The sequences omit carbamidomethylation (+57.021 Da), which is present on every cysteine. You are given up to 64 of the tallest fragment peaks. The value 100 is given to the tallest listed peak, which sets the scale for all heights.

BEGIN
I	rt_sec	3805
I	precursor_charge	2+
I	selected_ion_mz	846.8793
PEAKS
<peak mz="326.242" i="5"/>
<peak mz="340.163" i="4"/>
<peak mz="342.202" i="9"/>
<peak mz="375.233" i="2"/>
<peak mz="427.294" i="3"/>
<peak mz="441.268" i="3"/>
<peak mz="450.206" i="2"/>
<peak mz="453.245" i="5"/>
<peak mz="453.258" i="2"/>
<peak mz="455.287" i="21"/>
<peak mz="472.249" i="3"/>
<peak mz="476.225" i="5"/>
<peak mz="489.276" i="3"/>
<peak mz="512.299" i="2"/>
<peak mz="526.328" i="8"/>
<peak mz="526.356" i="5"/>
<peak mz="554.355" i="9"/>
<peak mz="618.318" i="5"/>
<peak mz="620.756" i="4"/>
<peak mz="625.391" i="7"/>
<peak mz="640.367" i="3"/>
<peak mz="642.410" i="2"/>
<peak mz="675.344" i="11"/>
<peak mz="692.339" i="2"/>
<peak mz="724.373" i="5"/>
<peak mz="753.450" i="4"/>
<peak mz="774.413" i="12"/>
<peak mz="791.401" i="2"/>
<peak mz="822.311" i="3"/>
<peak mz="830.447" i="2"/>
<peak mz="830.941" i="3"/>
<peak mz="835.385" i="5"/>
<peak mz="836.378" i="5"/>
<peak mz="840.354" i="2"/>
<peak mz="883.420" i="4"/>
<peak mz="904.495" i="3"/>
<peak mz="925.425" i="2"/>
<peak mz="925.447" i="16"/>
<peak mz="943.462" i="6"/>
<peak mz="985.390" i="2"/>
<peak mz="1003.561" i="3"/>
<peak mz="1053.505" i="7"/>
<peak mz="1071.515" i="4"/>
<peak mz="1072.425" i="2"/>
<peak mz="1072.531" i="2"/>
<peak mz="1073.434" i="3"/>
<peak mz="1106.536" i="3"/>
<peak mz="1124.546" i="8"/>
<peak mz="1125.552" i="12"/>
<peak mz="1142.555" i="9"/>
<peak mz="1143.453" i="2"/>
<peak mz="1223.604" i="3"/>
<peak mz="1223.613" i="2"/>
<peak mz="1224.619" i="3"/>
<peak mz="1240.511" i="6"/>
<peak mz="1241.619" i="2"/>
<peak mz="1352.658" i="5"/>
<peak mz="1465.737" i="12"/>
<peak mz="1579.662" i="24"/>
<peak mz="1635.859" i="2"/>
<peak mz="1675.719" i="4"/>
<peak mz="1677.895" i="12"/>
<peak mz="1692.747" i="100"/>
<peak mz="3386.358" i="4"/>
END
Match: IPGANPASYCADWDR
ID confidence: 0.90
Could also be: none
Modifications: only the fixed ones | Theoretical neutral mass: 1691.7362 Da | Precursor mass error: +4.6 ppm | Share of listed intensity explained: 35% | Bonds covered: 7 of 14 | Source protein: Phosphatidylglycerol/phosphatidylinositol transfer protein (npc2, Q9C0X9) | Residues: 44-58 | Residues the ladder does not order: P2-N5, C10-D12, W13-R15
Labelled peaks: 453.245 is b5, 476.225 is y3, 620.756 is y10++, 822.311 is y6, 985.390 is y7, 1072.425 is y8, 1143.453 is y9, 1240.511 is y10, 1579.662 is y14, 1692.747 is precursor

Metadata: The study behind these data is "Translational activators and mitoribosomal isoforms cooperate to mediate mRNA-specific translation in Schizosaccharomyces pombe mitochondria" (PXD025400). Organism of origin: Schizosaccharomyces pombe 927. Anti-cMyc immunoprecipitation from mitochondria (Mg2+), short SDS-PAGE migration, Coomassie staining, in-gel trypsin digestion; nanoElute C18 Aurora column 100 min gradient, timsTOF Pro PASEF DDA, m/z 100-1700. Experimental condition: material: mitochondria; extract: anti-cMyc immunoprecipitate. The peptides come from proteins digested with trypsin. Spectrometer: timsTOF Pro.